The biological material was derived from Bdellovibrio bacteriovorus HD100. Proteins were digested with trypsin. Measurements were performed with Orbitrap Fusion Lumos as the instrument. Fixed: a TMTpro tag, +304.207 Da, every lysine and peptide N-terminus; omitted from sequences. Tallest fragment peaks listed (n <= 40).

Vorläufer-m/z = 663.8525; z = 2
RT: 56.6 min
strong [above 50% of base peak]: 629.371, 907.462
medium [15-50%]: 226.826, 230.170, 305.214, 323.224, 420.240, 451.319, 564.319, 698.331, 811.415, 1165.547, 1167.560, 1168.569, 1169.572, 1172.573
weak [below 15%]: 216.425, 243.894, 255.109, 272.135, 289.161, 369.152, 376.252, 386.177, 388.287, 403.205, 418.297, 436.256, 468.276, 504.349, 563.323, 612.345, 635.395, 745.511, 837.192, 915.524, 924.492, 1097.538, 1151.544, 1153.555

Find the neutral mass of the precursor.
1325.690 Da, from (m/z − 1.00728) × 2.

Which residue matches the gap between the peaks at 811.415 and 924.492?
The residue matching the gap of 113.077 is leucine or isoleucine (L/I), residue mass 113.084.

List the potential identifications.
DYDLLNNR
Estimated probability: 99%
Not ruled out: none close

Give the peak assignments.
289.161 y2
403.205 y3
629.371 y5
907.462 y7
420.240 b1
698.331 b3
811.415 b4
924.492 b5
272.135 y2-NH3
386.177 y3-NH3
612.345 y5-NH3
305.214 tag ion

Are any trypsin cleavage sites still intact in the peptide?
Missed sites: 0.

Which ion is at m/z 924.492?
The identity of the m/z 924.492 peak is b5: the first 5 residues (DYDLL), charge 1+.

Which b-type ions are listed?
b1, b3, b4 and b5.